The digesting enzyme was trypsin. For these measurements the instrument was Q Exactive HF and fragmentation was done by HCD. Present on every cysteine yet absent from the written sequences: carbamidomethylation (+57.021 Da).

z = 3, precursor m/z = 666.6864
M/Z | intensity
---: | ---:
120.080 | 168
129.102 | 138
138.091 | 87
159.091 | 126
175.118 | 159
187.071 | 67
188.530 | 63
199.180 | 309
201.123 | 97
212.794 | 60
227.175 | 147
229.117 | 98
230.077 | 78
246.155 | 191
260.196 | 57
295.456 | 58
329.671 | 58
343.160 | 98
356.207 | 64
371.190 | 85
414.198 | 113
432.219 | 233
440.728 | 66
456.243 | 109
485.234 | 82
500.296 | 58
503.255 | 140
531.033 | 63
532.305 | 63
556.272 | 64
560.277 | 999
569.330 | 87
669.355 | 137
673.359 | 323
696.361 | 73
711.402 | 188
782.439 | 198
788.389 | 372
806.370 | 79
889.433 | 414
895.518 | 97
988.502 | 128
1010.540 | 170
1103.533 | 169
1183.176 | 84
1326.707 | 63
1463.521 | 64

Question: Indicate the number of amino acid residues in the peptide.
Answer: A total of 21 residues.

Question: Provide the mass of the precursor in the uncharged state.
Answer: 1997.037 Da, obtained as 3 × (m/z − 1.00728).

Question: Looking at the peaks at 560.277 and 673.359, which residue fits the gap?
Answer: Gap 113.082: leucine or isoleucine (L/I), residue mass 113.084.

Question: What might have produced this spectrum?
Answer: ILN[Deamidated]GGLAAALDVTDLGAGEAR
Confidence in the match: strong

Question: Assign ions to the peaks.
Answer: 175.12 y1, 246.16 y2, 432.22 y4, 503.26 y5, 560.28 y6, 673.36 y7, 788.39 y8, 889.43 y9, 988.50 y10, 1103.53 y11, 227.18 b2, 456.24 b5, 569.33 b6, 711.40 b8, 782.44 b9, 895.52 b10, 1010.54 b11, 199.18 a2, 187.07 internal-GE, 201.12 internal-VT, 229.12 internal-LN[Deamidated], 230.08 internal-N[Deamidated]GG, 343.16 internal-LN[Deamidated]GG, 371.19 internal-AALD